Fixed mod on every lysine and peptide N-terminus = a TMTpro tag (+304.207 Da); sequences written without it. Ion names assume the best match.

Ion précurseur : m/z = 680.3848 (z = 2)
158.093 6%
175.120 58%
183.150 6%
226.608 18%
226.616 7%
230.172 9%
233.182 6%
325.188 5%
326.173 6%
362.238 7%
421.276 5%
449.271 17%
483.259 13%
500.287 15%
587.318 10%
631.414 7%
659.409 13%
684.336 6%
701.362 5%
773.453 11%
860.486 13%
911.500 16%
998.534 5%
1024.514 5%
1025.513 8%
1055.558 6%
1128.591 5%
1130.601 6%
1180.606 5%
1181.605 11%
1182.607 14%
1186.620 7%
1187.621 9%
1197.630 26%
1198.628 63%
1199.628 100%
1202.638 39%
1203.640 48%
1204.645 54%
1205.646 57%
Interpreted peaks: y1 = 175.120, y4 = 500.287, y5 = 587.318, y6 = 701.362, y8 = 911.500, y9 = 998.534, b1 = 362.238, b2 = 449.271, b4 = 659.409, b5 = 773.453, b6 = 860.486, y1-NH3 = 158.093, y4-NH3 = 483.259, y6-NH3 = 684.336, a2 = 421.276, a4 = 631.414, internal-PLN = 325.188, internal-PLD = 326.173
Sequences that fit:
1. GSPLNSPLDR [0.99]
PTMs: only the fixed ones
Molecular formula: C52[13C]7H99N15[15N]2O19
Intensity explained: 30%
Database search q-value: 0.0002
Protein: Protein phosphatase 1 regulatory subunit 29 (Elfn2, Q68FM6)
Protein positions: 670-679
Protein's organism: Mus musculus
Order not fixed by the main ion series: P3-L4, P7-D9

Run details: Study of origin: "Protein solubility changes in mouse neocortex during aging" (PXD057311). Source species: Mus musculus. Sample conditions: run type: fraction series; material: neocortex; fraction: basic pH fraction 64. Digestion protease: trypsin. Fragmentation: HCD; instrument: Orbitrap Exploris 480.